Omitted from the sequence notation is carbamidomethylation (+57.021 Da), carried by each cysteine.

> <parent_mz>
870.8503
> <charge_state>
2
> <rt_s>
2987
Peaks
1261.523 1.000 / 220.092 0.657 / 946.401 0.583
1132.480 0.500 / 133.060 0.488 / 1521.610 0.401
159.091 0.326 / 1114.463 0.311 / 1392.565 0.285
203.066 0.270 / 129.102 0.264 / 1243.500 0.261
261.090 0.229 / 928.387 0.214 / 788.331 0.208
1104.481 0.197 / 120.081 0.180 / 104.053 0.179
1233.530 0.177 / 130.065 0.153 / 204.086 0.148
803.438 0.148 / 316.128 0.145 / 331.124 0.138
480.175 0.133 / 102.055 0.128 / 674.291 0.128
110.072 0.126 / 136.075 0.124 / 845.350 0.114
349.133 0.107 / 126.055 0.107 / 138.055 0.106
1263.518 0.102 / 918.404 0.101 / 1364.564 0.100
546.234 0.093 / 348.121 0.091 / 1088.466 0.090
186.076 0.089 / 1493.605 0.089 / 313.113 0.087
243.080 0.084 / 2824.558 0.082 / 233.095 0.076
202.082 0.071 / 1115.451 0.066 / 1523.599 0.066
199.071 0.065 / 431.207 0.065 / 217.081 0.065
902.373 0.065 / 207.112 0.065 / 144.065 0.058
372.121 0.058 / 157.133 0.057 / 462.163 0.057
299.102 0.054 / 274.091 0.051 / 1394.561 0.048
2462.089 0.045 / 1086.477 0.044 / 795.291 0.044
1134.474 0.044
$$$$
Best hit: [Acetyl]-MTRDQNGTWEMESN - near certain
Mods: acetylation on the N-terminus; Formula: C69H105N21O28S2; Monoisotopic mass: 1739.6879 Da; Error: -1.1 ppm; Protein match: Retinol-binding protein 2 (RBP2, P50120); Location: 1-14; Precursor neutral mass: 1739.686 Da
Explained peaks: 1261.523 (b10) | 220.092 (y2) | 946.401 (b8) | 1132.480 (b9) | 133.060 (y1) | 1521.610 (b12) | 159.091 (W immonium) | 1114.463 (b9-H2O) | 1392.565 (b11) | 203.066 (y2-NH3) | 261.090 (internal EM) | 928.387 (b8-H2O) | 788.331 (b6) | 1104.481 (a9) | 104.053 (M immonium) | 1233.530 (a10) | 316.128 (internal WE) | 331.124 (y3-H2O) | 480.175 (y4) | 102.055 (E immonium) | 674.291 (b5) | 845.350 (b7) | 349.133 (y3) | 918.404 (a8) | 1364.564 (a11) | 546.234 (b4) | 348.121 (internal MES) | 1493.605 (a12) | 243.080 (internal EM-H2O) | 233.095 (internal EM-CO) | 202.082 (y2-H2O) | 1115.451 (b9-NH3) | 199.071 (internal ES-H2O) | 431.207 (b3) | 217.081 (internal ES) | 462.163 (y4-H2O) | 795.291 (y6)

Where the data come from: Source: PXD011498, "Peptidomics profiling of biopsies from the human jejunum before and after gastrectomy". Biological source: Homo sapiens. Sample details: material: jejunum biopsy tissue; extract: peptides, guanidine HCl homogenate, acetonitrile precipitation, HLB solid phase extraction, reduced and alkylated. The analysis was done without digesting the sample with a protease. Source instrument: Q Exactive.